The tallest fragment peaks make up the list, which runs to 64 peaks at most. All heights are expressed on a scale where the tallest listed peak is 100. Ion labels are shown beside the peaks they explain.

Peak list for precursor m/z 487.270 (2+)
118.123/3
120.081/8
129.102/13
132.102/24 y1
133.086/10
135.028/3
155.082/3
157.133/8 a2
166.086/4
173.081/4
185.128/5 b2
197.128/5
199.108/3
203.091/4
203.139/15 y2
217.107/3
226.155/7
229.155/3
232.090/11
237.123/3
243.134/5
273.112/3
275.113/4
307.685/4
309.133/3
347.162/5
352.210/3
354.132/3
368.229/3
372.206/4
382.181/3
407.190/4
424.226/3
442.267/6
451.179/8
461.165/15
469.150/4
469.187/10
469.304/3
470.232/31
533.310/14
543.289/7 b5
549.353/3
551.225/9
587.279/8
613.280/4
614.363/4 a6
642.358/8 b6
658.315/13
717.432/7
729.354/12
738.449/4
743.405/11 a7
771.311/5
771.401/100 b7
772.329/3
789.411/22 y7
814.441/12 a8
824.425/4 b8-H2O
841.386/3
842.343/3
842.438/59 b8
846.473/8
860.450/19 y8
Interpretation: LASRDVEAL (99%)
Intensity explained: 49%
Cleavages seen: 6 of 8
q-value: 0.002
From protein: Large neutral amino acids transporter small subunit 3 (SLC43A1, O75387)
Location: 123-131
Protein's organism: Homo sapiens

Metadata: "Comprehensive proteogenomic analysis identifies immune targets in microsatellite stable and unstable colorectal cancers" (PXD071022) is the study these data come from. Sample organism: Homo sapiens. HLA class I immunopeptidomics of primary colorectal tumours was combined with matched RNA-seq. The aim was to find tumour-associated and aberrantly expressed tumour-specific antigens, and to test whether microsatellite-stable tumours are antigen poor compared with microsatellite-unstable ones. Each tumour gave one immunoprecipitation, injected twice. Sample conditions: material: primary tumor tissue (rectum); clinical group: rectum adenocarcinoma; extract: HLA class I peptides (W6/32 immunoprecipitation). Measurement was carried out with no protease digestion. Tandem mass spectra were obtained on Orbitrap Ascend.